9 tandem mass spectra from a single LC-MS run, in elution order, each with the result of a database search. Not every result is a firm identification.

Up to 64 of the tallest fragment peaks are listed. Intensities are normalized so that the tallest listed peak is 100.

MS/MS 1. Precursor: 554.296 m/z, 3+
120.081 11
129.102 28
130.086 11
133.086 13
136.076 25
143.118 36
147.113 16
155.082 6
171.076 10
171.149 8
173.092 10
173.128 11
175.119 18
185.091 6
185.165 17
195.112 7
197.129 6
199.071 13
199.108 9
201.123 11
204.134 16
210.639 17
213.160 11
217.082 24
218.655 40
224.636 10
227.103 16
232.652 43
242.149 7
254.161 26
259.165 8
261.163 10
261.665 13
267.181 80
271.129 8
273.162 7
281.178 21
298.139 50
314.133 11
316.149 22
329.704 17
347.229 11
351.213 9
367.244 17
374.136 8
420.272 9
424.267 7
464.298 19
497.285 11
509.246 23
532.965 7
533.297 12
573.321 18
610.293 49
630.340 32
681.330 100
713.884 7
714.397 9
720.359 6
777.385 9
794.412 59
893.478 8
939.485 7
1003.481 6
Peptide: LPRPPPPE[+57.0215]M[+15.9949]PESLK, probability 50%; or LPRPPPPEM[+15.9949]PE[+57.0215]SLK, probability 25%
Localization is not certain.
Fragment ions for the first candidate:
120.081 11 ?
129.102 28 y1-H2O
130.086 11 y1-NH3
133.086 13 ?
136.076 25 ?
143.118 36 ?
147.113 16 y1
155.082 6 ?
171.076 10 ?
171.149 8 ?
173.092 10 ?
173.128 11 ?
175.119 18 b3-H2O^2
185.091 6 ?
185.165 17 ?
195.112 7 ?
197.129 6 ?
199.071 13 ?
199.108 9 ?
201.123 11 ?
204.134 16 ?
210.639 17 ?
213.160 11 ?
217.082 24 ?
218.655 40 ?
224.636 10 ?
227.103 16 ?
232.652 43 b4^2
242.149 7 ?
254.161 26 ?
259.165 8 ?
261.163 10 ?
261.665 13 ?
267.181 80 ?
271.129 8 ?
273.162 7 ?
281.178 21 b5^2
298.139 50 ?
314.133 11 ?
316.149 22 ?
329.704 17 b6^2
347.229 11 y3
351.213 9 ?
367.244 17 b3
374.136 8 ?
420.272 9 ?
424.267 7 ?
464.298 19 b4
497.285 11 ?
509.246 23 ?
532.965 7 prec-CH4SO^3
533.297 12 prec-CH4SO^3 iso1
573.321 18 y5
610.293 49 ?
630.340 32 ?
681.330 100 ?
713.884 7 ?
714.397 9 ?
720.359 6 y6
777.385 9 ?
794.412 59 ?
893.478 8 ?
939.485 7 ?
1003.481 6 y8

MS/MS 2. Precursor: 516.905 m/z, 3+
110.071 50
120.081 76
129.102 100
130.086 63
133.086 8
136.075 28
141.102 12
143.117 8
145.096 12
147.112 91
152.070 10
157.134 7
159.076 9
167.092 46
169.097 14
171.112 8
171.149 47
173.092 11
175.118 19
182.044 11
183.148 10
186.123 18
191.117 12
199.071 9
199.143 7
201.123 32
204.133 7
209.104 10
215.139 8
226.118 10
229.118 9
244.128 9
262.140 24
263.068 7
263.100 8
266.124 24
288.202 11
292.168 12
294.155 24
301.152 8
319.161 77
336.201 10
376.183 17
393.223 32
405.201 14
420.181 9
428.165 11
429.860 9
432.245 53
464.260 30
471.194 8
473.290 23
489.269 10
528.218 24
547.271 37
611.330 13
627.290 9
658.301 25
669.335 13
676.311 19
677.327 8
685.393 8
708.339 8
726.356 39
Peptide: [+57.0215]-VVHAFDM[+15.9949]EDLGDK, probability 40%; or VVH[+57.0215]AFDM[+15.9949]EDLGDK, probability 35%
Localization is not certain.
Fragment ions for the first candidate:
110.071 50 immonium H
120.081 76 immonium F
129.102 100 a1
130.086 63 y1-NH3
133.086 8 ?
136.075 28 ?
141.102 12 ?
143.117 8 internal LG-CO
145.096 12 ?
147.112 91 y1
152.070 10 ?
157.134 7 ?
159.076 9 ?
167.092 46 ?
169.097 14 ?
171.112 8 internal LG
171.149 47 ?
173.092 11 ?
175.118 19 ?
182.044 11 ?
183.148 10 ?
186.123 18 ?
191.117 12 ?
199.071 9 ?
199.143 7 ?
201.123 32 internal DL-CO
204.133 7 ?
209.104 10 internal HA
215.139 8 ?
226.118 10 ?
229.118 9 internal DL
244.128 9 y2-H2O
262.140 24 y2
263.068 7 internal DM[+15.9949]
263.100 8 internal FD
266.124 24 ?
288.202 11 ?
292.168 12 ?
294.155 24 ?
301.152 8 y3-H2O
319.161 77 y3
336.201 10 ?
376.183 17 ?
393.223 32 b3
405.201 14 ?
420.181 9 ?
428.165 11 ?
429.860 9 ?
432.245 53 y4
464.260 30 b4
471.194 8 ?
473.290 23 ?
489.269 10 ?
528.218 24 ?
547.271 37 y5
611.330 13 b5
627.290 9 ?
658.301 25 y6-H2O
669.335 13 ?
676.311 19 y6
677.327 8 ?
685.393 8 ?
708.339 8 b6-H2O
726.356 39 b6

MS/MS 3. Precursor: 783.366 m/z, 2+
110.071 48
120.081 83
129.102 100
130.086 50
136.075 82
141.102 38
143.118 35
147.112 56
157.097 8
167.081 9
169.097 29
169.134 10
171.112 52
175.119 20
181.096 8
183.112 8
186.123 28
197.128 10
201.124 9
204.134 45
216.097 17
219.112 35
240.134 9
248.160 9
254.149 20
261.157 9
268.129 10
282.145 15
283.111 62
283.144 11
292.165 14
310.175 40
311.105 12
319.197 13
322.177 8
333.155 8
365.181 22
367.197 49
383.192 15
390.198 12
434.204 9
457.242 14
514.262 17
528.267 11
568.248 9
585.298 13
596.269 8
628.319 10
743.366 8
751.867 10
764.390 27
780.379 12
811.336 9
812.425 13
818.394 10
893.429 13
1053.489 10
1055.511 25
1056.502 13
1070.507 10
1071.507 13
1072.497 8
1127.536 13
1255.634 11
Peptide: M[+15.9949]YKEE[+57.0215]GLNAFYK, probability 50%; or M[+15.9949]YKE[+57.0215]EGLNAFYK, probability 15%; or M[+15.9949]YK[+57.0215]EEGLNAFYK, probability 10%
Localization is not certain.
Fragment ions for the first candidate:
110.071 48 ?
120.081 83 immonium F
129.102 100 y1-H2O
130.086 50 y1-NH3
136.075 82 immonium Y
141.102 38 ?
143.118 35 ?
147.112 56 y1
157.097 8 ?
167.081 9 ?
169.097 29 ?
169.134 10 ?
171.112 52 ?
175.119 20 ?
181.096 8 ?
183.112 8 ?
186.123 28 ?
197.128 10 ?
201.124 9 ?
204.134 45 ?
216.097 17 ?
219.112 35 ?
240.134 9 ?
248.160 9 ?
254.149 20 ?
261.157 9 ?
268.129 10 ?
282.145 15 ?
283.111 62 a2
283.144 11 ?
292.165 14 y2-H2O
310.175 40 y2
311.105 12 b2
319.197 13 ?
322.177 8 ?
333.155 8 internal NAF
365.181 22 ?
367.197 49 ?
383.192 15 ?
390.198 12 ?
434.204 9 ?
457.242 14 y3
514.262 17 ?
528.267 11 ?
568.248 9 b4
585.298 13 ?
596.269 8 ?
628.319 10 y10^2
743.366 8 ?
751.867 10 ?
764.390 27 ?
780.379 12 ?
811.336 9 b6
812.425 13 y7
818.394 10 ?
893.429 13 ?
1053.489 10 ?
1055.511 25 ?
1056.502 13 ?
1070.507 10 ?
1071.507 13 ?
1072.497 8 ?
1127.536 13 y9
1255.634 11 y10

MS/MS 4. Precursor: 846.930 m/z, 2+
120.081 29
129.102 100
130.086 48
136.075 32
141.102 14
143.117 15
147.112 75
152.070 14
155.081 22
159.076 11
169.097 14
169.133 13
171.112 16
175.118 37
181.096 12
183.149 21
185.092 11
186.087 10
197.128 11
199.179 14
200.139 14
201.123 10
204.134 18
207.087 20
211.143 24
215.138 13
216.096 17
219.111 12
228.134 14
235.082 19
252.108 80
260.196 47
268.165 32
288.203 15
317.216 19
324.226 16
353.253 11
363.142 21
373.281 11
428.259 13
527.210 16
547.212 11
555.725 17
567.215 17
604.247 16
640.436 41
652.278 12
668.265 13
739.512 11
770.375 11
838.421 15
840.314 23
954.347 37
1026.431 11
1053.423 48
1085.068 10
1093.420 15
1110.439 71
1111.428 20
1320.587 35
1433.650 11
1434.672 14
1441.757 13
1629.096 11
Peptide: HNEE[+57.0215]TGDNVGPLIIK, probability 35%; or HNE[+57.0215]ETGDNVGPLIIK, probability 35%; or HNEETGD[+57.0215]NVGPLIIK, probability 5%
Localization is not certain.
Fragment ions for the first candidate:
120.081 29 ?
129.102 100 y1-H2O
130.086 48 y1-NH3
136.075 32 ?
141.102 14 ?
143.117 15 ?
147.112 75 y1
152.070 14 ?
155.081 22 internal GP
159.076 11 internal TG
169.097 14 ?
169.133 13 ?
171.112 16 ?
175.118 37 ?
181.096 12 ?
183.149 21 internal PL-CO
185.092 11 ?
186.087 10 ?
197.128 11 ?
199.179 14 ?
200.139 14 ?
201.123 10 ?
204.134 18 ?
207.087 20 ?
211.143 24 internal PL
215.138 13 ?
216.096 17 ?
219.111 12 ?
228.134 14 ?
235.082 19 b2-NH3
252.108 80 b2
260.196 47 y2
268.165 32 internal GPL
288.203 15 ?
317.216 19 ?
324.226 16 internal PLI
353.253 11 ?
363.142 21 b3-H2O
373.281 11 y3
428.259 13 ?
527.210 16 b9^2
547.212 11 b10-NH3^2
555.725 17 b10^2
567.215 17 b4
604.247 16 b11^2
640.436 41 y6
652.278 12 b12-NH3^2
668.265 13 b5
739.512 11 y7
770.375 11 ?
838.421 15 prec-NH3^2
840.314 23 b7
954.347 37 b8
1026.431 11 ?
1053.423 48 b9
1085.068 10 ?
1093.420 15 b10-NH3
1110.439 71 b10
1111.428 20 ?
1320.587 35 b12
1433.650 11 b13
1434.672 14 ?
1441.757 13 y13
1629.096 11 ?

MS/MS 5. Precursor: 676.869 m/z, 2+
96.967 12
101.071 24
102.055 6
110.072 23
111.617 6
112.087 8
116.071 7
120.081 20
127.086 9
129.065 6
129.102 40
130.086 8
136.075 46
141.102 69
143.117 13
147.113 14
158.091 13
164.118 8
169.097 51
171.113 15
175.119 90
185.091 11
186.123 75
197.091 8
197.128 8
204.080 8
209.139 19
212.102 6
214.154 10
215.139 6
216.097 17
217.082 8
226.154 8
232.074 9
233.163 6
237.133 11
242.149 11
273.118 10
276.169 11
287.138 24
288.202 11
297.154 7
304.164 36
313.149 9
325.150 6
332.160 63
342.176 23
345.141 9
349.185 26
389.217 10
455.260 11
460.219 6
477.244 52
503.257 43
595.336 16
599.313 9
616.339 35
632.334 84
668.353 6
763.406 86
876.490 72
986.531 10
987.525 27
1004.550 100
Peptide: YK[+57.0215]QIFLGGVDR, probability 50%; or [+57.0215]-YKQIFLGGVDR, probability 25%
Localization is not certain.
Fragment ions for the first candidate:
96.967 12 ?
101.071 24 immonium Q
102.055 6 ?
110.072 23 ?
111.617 6 ?
112.087 8 immonium R-NH3
116.071 7 ?
120.081 20 immonium F
127.086 9 ?
129.065 6 ?
129.102 40 ?
130.086 8 ?
136.075 46 immonium Y
141.102 69 ?
143.117 13 internal LG-CO
147.113 14 ?
158.091 13 y1-NH3
164.118 8 ?
169.097 51 ?
171.113 15 internal LG
175.119 90 y1
185.091 11 ?
186.123 75 ?
197.091 8 ?
197.128 8 ?
204.080 8 ?
209.139 19 ?
212.102 6 ?
214.154 10 internal QI-CO
215.139 6 ?
216.097 17 ?
217.082 8 ?
226.154 8 ?
232.074 9 ?
233.163 6 ?
237.133 11 ?
242.149 11 internal QI
273.118 10 y2-NH3
276.169 11 ?
287.138 24 ?
288.202 11 ?
297.154 7 ?
304.164 36 ?
313.149 9 ?
325.150 6 ?
332.160 63 b2-NH3
342.176 23 ?
345.141 9 ?
349.185 26 b2
389.217 10 y3
455.260 11 ?
460.219 6 b3-NH3
477.244 52 b3
503.257 43 y5
595.336 16 y10^2
599.313 9 y6-NH3
616.339 35 y6
632.334 84 ?
668.353 6 prec-NH3^2
763.406 86 y7
876.490 72 y8
986.531 10 y9-H2O
987.525 27 y9-NH3
1004.550 100 y9

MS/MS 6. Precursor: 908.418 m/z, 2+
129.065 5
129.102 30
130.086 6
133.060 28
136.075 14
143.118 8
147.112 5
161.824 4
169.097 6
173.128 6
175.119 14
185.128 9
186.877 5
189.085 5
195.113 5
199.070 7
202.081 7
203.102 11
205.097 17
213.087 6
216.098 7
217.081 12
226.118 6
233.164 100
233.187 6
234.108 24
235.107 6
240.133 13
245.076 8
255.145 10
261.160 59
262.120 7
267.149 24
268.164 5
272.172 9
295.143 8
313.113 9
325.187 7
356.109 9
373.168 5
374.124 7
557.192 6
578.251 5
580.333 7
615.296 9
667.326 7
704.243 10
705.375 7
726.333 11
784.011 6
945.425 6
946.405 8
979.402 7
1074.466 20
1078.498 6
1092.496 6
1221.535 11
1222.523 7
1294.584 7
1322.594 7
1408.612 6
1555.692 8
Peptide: IFFGGSEEDEKLETTN, probability 90%
Fragment ions:
129.065 5 ?
129.102 30 ?
130.086 6 ?
133.060 28 y1
136.075 14 ?
143.118 8 ?
147.112 5 ?
161.824 4 ?
169.097 6 ?
173.128 6 ?
175.119 14 ?
185.128 9 ?
186.877 5 ?
189.085 5 ?
195.113 5 ?
199.070 7 ?
202.081 7 internal GGS
203.102 11 ?
205.097 17 ?
213.087 6 ?
216.098 7 y2-H2O
217.081 12 y2-NH3
226.118 6 ?
233.164 100 a2
233.187 6 ?
234.108 24 y2
235.107 6 ?
240.133 13 ?
245.076 8 ?
255.145 10 ?
261.160 59 b2
262.120 7 internal FGG
267.149 24 ?
268.164 5 ?
272.172 9 ?
295.143 8 ?
313.113 9 ?
325.187 7 ?
356.109 9 ?
373.168 5 ?
374.124 7 ?
557.192 6 ?
578.251 5 ?
580.333 7 ?
615.296 9 ?
667.326 7 ?
704.243 10 ?
705.375 7 y6
726.333 11 ?
784.011 6 ?
945.425 6 ?
946.405 8 ?
979.402 7 ?
1074.466 20 ?
1078.498 6 y9
1092.496 6 ?
1221.535 11 b11-H2O
1222.523 7 b11-NH3
1294.584 7 y11
1322.594 7 ?
1408.612 6 y13
1555.692 8 y14

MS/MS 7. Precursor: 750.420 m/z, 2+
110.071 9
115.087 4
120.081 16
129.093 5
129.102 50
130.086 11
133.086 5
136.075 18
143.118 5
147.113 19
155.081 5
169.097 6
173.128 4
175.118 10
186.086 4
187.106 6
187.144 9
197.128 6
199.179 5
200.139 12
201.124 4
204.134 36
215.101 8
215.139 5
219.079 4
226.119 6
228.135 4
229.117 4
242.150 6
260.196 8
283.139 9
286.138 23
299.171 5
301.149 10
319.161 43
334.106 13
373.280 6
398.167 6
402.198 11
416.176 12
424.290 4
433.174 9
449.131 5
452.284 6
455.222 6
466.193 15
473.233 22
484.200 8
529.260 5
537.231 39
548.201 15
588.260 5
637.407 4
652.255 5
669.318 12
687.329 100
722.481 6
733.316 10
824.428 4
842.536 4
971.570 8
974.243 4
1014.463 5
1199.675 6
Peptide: DGKDLEDLQILIK, probability 90%
Fragment ions:
110.071 9 ?
115.087 4 ?
120.081 16 ?
129.093 5 ?
129.102 50 y1-H2O
130.086 11 y1-NH3
133.086 5 ?
136.075 18 ?
143.118 5 ?
147.113 19 y1
155.081 5 ?
169.097 6 ?
173.128 4 ?
175.118 10 ?
186.086 4 ?
187.106 6 ?
187.144 9 ?
197.128 6 ?
199.179 5 ?
200.139 12 ?
201.124 4 ?
204.134 36 ?
215.101 8 ?
215.139 5 ?
219.079 4 ?
226.119 6 ?
228.135 4 ?
229.117 4 ?
242.150 6 ?
260.196 8 y2
283.139 9 b3-H2O
286.138 23 ?
299.171 5 ?
301.149 10 b3
319.161 43 ?
334.106 13 ?
373.280 6 y3
398.167 6 b4-H2O
402.198 11 ?
416.176 12 b4
424.290 4 ?
433.174 9 ?
449.131 5 ?
452.284 6 ?
455.222 6 ?
466.193 15 ?
473.233 22 ?
484.200 8 ?
529.260 5 b5
537.231 39 ?
548.201 15 ?
588.260 5 ?
637.407 4 ?
652.255 5 ?
669.318 12 ?
687.329 100 ?
722.481 6 ?
733.316 10 ?
824.428 4 ?
842.536 4 y7
971.570 8 y8
974.243 4 ?
1014.463 5 b9
1199.675 6 y10

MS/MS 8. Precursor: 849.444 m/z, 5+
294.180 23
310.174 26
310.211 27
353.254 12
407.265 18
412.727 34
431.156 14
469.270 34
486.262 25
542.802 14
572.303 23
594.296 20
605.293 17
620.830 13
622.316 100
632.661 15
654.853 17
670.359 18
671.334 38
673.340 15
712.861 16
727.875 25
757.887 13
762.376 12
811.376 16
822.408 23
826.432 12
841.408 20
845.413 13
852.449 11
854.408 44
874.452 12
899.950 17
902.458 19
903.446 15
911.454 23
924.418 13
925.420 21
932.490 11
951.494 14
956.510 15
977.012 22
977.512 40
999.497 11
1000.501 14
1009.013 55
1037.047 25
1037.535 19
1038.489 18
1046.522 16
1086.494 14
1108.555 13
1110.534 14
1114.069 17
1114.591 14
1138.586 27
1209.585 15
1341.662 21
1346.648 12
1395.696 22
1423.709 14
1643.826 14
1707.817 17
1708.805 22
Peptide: [+57.0215]-LPGISETAMIFAGVDVTKEPIPVLPTVHYNM[+15.9949]GGIPTNYK, probability 30%
Fragment ions:
294.180 23 ?
310.174 26 y2
310.211 27 internal IPV
353.254 12 ?
407.265 18 internal PIPV
412.727 34 ?
431.156 14 ?
469.270 34 ?
486.262 25 ?
542.802 14 ?
572.303 23 ?
594.296 20 ?
605.293 17 y5-NH3
620.830 13 ?
622.316 100 y5
632.661 15 ?
654.853 17 ?
670.359 18 ?
671.334 38 ?
673.340 15 ?
712.861 16 ?
727.875 25 ?
757.887 13 ?
762.376 12 ?
811.376 16 ?
822.408 23 y15-CH4SO^2
826.432 12 b8
841.408 20 ?
845.413 13 y15-H2O^2
852.449 11 ?
854.408 44 y15^2
874.452 12 ?
899.950 17 ?
902.458 19 ?
903.446 15 ?
911.454 23 ?
924.418 13 ?
925.420 21 ?
932.490 11 ?
951.494 14 y17-H2O^2
956.510 15 ?
977.012 22 ?
977.512 40 ?
999.497 11 ?
1000.501 14 b19-NH3^2
1009.013 55 b19^2
1037.047 25 ?
1037.535 19 ?
1038.489 18 ?
1046.522 16 y10-CH4SO
1086.494 14 ?
1108.555 13 ?
1110.534 14 y10
1114.069 17 b21^2
1114.591 14 ?
1138.586 27 ?
1209.585 15 y11-CH4SO
1341.662 21 ?
1346.648 12 y12-CH4SO
1395.696 22 ?
1423.709 14 ?
1643.826 14 ?
1707.817 17 y15
1708.805 22 ?

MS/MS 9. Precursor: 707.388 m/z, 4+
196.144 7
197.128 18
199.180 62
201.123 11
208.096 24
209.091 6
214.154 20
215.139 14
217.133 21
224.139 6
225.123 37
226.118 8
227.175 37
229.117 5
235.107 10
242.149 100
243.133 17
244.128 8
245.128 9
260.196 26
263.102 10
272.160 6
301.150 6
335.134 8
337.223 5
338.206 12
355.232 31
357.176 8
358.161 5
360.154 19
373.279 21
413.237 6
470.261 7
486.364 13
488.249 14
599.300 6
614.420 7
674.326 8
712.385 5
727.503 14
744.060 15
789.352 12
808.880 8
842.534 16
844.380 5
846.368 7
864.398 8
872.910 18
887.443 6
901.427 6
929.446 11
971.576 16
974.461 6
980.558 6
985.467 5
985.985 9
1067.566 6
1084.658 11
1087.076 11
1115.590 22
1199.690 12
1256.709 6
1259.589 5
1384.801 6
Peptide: LQLLEPFDKWD[+57.0215]GKDLEDLQILIK, probability 15%; or LQLLEPFDK[+57.0215]WDGKDLEDLQILIK, probability 15%; or LQLLEPFD[+57.0215]KWDGKDLEDLQILIK, probability 15%; or LQLLEPFDKWDGKD[+57.0215]LEDLQILIK, probability 10%
Localization is not certain.
Fragment ions for the first candidate:
196.144 7 ?
197.128 18 ?
199.180 62 internal LL-CO
201.123 11 internal DL-CO
208.096 24 ?
209.091 6 ?
214.154 20 a2
215.139 14 internal LE-CO
217.133 21 internal PF-CO
224.139 6 b2-H2O
225.123 37 b2-NH3
226.118 8 ?
227.175 37 internal LL
229.117 5 internal DL
235.107 10 internal FD-CO
242.149 100 b2
243.133 17 internal LE
244.128 8 internal DK
245.128 9 internal PF
260.196 26 y2
263.102 10 internal FD
272.160 6 ?
301.150 6 internal GKD
335.134 8 ?
337.223 5 b3-H2O
338.206 12 b3-NH3
355.232 31 b3
357.176 8 internal DLQ
358.161 5 internal DLE
360.154 19 internal PFD
373.279 21 y3
413.237 6 ?
470.261 7 internal DLQI
486.364 13 y4
488.249 14 internal PFDK
599.300 6 ?
614.420 7 y5
674.326 8 internal PFDKW
712.385 5 ?
727.503 14 y6
744.060 15 y18^3
789.352 12 ?
808.880 8 ?
842.534 16 y7
844.380 5 ?
846.368 7 ?
864.398 8 ?
872.910 18 ?
887.443 6 ?
901.427 6 ?
929.446 11 ?
971.576 16 y8
974.461 6 ?
980.558 6 ?
985.467 5 ?
985.985 9 ?
1067.566 6 b9-NH3
1084.658 11 y9
1087.076 11 ?
1115.590 22 y18^2
1199.690 12 y10
1256.709 6 ?
1259.589 5 ?
1384.801 6 y12

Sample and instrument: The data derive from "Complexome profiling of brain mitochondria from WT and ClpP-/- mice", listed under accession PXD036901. This one is from Mus musculus. Conditions of this sample: run type: fraction series; material: brain mitochondria; genotype: Clpp knockout; extract: digitonin-solubilised mitochondrial complexes. Protease for the digest: trypsin. MS2 spectra: HCD, acquired on Q Exactive.